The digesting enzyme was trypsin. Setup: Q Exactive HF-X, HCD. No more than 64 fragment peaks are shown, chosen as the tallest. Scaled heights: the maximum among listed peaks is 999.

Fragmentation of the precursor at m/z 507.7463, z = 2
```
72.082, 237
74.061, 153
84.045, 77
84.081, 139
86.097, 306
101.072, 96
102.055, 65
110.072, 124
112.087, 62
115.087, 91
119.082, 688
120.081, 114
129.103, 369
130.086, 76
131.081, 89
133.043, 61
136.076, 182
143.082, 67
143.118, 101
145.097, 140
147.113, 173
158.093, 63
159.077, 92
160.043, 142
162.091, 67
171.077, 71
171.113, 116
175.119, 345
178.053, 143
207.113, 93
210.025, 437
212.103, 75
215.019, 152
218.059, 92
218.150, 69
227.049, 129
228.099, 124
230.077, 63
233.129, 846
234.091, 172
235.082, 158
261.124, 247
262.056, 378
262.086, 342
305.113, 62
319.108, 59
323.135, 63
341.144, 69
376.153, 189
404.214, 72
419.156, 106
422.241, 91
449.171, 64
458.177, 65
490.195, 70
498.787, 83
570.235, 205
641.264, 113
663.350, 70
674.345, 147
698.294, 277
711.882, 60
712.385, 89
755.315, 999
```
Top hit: (pyro)-QGATGNVDAAK (0.90)
Formula: C41H67N13O17 | Calculated monoisotopic mass: 1013.4778 Da | Precursor error: +0.3 ppm | Intensity explained: 17% | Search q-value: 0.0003 | Observed mass: 1013.478 Da
Interpreted peaks: imm V 72.082, imm T 74.061, a1 84.045, imm K-NH3 84.081, imm Q 101.072, y1-H2O 129.103, y1-NH3 130.086, y1 147.113, a3 212.103, y2 218.150, b4-H2O 323.135, b4 341.144, y4 404.214, y7 674.345